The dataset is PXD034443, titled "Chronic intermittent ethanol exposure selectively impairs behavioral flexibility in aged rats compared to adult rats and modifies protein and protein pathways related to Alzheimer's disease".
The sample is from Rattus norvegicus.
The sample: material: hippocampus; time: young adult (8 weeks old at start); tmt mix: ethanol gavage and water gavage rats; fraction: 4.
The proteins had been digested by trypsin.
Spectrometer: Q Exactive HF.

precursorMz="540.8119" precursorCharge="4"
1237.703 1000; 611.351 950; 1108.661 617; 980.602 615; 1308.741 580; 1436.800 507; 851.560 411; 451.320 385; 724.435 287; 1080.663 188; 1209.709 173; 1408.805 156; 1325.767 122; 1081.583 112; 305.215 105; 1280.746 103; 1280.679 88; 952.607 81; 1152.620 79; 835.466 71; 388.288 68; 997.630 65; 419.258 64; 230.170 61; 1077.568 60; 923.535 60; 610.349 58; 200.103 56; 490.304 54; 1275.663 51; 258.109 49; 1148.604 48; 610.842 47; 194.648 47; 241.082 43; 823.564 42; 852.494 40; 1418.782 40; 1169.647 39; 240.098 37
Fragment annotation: 200.103 int. AQ; 240.098 int. EQ-H2O; 258.109 int. EQ; 305.215 whole tag; 419.258 b1; 451.320 y1; 610.349 b5-H2O++; 610.842 b5-NH3++; 611.351 y2; 724.435 y3; 823.564 a2; 835.466 y4-NH3; 851.560 b2; 852.494 y4; 923.535 y5; 952.607 a3; 980.602 b3; 1080.663 a4; 1108.661 b4; 1209.709 a5; 1237.703 b5; 1280.746 a6; 1308.741 b6; 1408.805 a7; 1418.782 b7-H2O; 1436.800 b7
Rank 1: (tmtpro)-NK(tmtpro)EQEAQIC(cam)K(tmtpro)
Confidence: secure
Other possibilities: n/a
Precursor error: -0.2 ppm; Cleavages seen: 9 of 9; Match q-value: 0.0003; Neutral mass: 2159.218 Da; Stretches of unproven order: none